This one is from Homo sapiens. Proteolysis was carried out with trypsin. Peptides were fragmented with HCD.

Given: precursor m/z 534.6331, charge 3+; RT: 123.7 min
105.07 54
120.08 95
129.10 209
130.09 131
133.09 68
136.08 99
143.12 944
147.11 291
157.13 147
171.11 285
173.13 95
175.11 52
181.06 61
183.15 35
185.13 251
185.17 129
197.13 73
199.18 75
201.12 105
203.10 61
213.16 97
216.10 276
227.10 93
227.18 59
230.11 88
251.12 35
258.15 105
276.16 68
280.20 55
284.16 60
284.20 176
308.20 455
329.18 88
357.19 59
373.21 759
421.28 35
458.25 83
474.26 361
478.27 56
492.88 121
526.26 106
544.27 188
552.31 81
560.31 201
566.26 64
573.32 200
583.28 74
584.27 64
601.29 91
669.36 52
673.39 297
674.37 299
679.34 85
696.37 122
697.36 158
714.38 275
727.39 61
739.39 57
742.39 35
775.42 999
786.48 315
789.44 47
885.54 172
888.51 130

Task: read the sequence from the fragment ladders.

Precursor: m/z 534.6331; charge: 3+; neutral mass: 1600.877 Da.

Reading from the C-terminal end, the y series starts at water plus a proton (19.018):
y1 147.11: +128.09 = K
y2 276.16: +129.05 = E
y3 373.21: +97.05 = P
y4 474.26: +101.05 = T
y5 573.32: +99.06 = V
y6 674.37: +101.05 = T
y7 775.42: +101.05 = T
y8 888.51: +113.09 = L/I
From: last y ion; to: whole peptide (MH+); difference: 713.37 = an unassigned stretch

b ladder from the N-terminus, baseline proton = 1.007:
b2 171.11: +170.10 = a gap that may be A + V, or G + L/I (this step gives no order)
b3 258.15: +87.04 = S
b? 601.29: +343.14 = an unassigned stretch
b? 714.38: +113.09 = L/I

These singly charged ions give only part of the sequence: [gap 170.10]S[gap 343.14]LLTTVTPEK. I and L are not distinguished.

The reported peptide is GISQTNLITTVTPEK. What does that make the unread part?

GI accounts for the 170.10 gap (calc. 170.106).
QTN accounts for the 343.14 gap (calc. 343.149).
The peptide's calculated mass is 1600.867 Da.

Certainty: 99%
Peak annotations: 129.10 y1-H2O+, 130.09 y1-NH3+, 143.12 a2+, 147.11 y1+, 171.11 b2+, 173.13 int. IS-CO, 175.11 int. TT-CO, 199.18 int. LI-CO, 201.12 int. IS, 203.10 int. TT, 216.10 int. SQ, 227.10 int. PE, 227.18 int. LI, 230.11 int. QT, 258.15 b3+, 276.16 y2+, 329.18 int. ISQ, 373.21 y3+, 474.26 y4+, 573.32 y5+, 583.28 b6-H2O+, 584.27 b6-NH3+, 601.29 b6+, 674.37 y6+, 696.37 b7-H2O+, 697.36 b7-NH3+, 714.38 b7+, 775.42 y7+, 888.51 y8+